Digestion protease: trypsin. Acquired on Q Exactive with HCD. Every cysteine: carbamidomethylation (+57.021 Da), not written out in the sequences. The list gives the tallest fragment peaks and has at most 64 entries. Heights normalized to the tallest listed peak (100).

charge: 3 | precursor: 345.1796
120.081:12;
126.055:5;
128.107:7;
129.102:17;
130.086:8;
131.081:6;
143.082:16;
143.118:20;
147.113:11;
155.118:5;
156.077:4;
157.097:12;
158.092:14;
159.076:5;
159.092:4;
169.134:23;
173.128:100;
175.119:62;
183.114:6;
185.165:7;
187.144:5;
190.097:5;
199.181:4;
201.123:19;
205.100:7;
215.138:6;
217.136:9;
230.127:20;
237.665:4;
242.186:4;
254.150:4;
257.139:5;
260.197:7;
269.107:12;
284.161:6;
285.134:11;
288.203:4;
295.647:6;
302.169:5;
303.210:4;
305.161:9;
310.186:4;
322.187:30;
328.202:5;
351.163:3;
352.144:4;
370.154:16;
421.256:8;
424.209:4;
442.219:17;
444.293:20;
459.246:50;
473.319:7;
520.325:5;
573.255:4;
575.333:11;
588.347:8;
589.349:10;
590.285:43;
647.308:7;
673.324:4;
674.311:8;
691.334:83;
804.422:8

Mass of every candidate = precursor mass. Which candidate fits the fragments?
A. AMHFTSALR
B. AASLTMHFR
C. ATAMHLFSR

Candidate B. Ion matches (b and y): 2 for A, 9 for B and 1 for C.

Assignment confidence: 0.99
Labelled peaks:
imm(F): 120.081
internal AS-CO: 131.081
b2: 143.082
y1-NH3: 158.092
internal AS: 159.076
internal SL-CO: 173.128
y1: 175.119
internal SL-H2O: 183.114
internal LT-CO: 187.144
internal SL: 201.123
internal LT: 215.138
y3^2: 230.127
internal HF-CO: 257.139
internal MH: 269.107
internal SLT-H2O: 284.161
internal HF: 285.134
y4^2: 295.647
internal SLT: 302.169
y2-NH3: 305.161
y2: 322.187
internal TMH-H2O: 352.144
internal TMH: 370.154
y3-NH3: 442.219
y3: 459.246
y4-NH3: 573.255
y4: 590.285
y5-H2O: 673.324
y5-NH3: 674.311
y5: 691.334
y6: 804.422